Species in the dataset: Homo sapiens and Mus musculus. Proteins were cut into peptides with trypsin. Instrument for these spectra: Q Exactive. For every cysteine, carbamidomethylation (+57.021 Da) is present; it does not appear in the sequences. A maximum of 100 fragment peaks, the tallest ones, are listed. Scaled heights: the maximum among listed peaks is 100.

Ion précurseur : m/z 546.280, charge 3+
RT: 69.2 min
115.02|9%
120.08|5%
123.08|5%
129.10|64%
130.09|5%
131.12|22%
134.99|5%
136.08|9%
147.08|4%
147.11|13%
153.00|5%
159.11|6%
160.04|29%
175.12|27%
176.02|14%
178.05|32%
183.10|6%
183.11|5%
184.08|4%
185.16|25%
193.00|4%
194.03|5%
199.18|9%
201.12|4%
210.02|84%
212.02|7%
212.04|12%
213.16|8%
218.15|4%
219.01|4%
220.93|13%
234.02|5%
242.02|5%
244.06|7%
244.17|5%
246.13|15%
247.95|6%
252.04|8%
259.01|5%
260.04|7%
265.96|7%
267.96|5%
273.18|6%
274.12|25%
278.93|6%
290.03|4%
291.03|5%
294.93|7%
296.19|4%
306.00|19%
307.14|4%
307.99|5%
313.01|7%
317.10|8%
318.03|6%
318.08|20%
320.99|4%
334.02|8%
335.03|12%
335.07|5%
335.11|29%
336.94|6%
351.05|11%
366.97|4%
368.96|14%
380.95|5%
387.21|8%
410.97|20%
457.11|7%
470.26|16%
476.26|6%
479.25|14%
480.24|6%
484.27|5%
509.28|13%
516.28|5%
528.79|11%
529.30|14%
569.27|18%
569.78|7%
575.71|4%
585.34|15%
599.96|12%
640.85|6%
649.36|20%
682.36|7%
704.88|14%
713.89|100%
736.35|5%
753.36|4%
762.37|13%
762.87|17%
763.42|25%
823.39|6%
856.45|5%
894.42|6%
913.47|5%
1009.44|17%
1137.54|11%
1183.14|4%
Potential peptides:
* LCLIKDASEQSSSAK (0.90)
Calculated monoisotopic mass: 1635.8138 Da
Matched intensity: 21%
Organism: Homo sapiens
Residues whose order the peaks leave open: E9-Q10
Explained peaks:
y1 +K	147.11
y2 +A	218.15
y5 +SSS	479.25
y7 +EQ	736.35
y8 +S	823.39
y9 +A	894.42
y10 +D	1009.44
y11 +K	1137.54
y11^2	569.27
y13^2 +LI	682.36
y14^2 +C	762.37
b2 +LC	274.12
b3 +L	387.21
y1-H2O	129.10
y1-NH3	130.09
y2-NH3	201.12
y14-H2O^2	753.36
a2	246.13
y14^2 M+1	762.87